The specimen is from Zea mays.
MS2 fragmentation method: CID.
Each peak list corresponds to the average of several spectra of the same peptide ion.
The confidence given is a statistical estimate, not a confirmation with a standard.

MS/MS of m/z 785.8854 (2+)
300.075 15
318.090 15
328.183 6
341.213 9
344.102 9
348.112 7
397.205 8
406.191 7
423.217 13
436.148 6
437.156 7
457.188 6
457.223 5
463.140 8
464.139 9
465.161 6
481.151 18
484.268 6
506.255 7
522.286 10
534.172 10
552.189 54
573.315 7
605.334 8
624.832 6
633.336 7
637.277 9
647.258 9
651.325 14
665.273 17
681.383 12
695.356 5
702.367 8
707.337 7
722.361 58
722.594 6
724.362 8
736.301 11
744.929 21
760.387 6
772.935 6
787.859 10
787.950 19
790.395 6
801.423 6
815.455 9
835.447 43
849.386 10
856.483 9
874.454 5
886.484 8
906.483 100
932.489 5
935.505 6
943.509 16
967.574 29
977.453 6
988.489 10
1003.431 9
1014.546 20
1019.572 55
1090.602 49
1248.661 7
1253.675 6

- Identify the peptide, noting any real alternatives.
  1. DDSYAIALAEVFEK (99%)

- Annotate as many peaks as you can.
  300.075 (b3-H2O), 318.090 (b3), 406.191 (y3-NH3), 423.217 (y3), 437.156 (internal DSYA), 463.140 (b4-H2O), 481.151 (b4), 522.286 (y4), 534.172 (b5-H2O), 552.189 (b5), 637.277 (a6), 647.258 (b6-H2O), 651.325 (y5), 665.273 (b6), 722.361 (y6), 736.301 (b7), 835.447 (y7), 849.386 (b8), 906.483 (y8), 1019.572 (y9), 1090.602 (y10), 1253.675 (y11)

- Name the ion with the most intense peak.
  At m/z 906.483 the ion is y8, which denotes the last 8 residues (ALAEVFEK), charge 1+.

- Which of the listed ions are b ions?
  b3, b4, b5, b6, b7 and b8.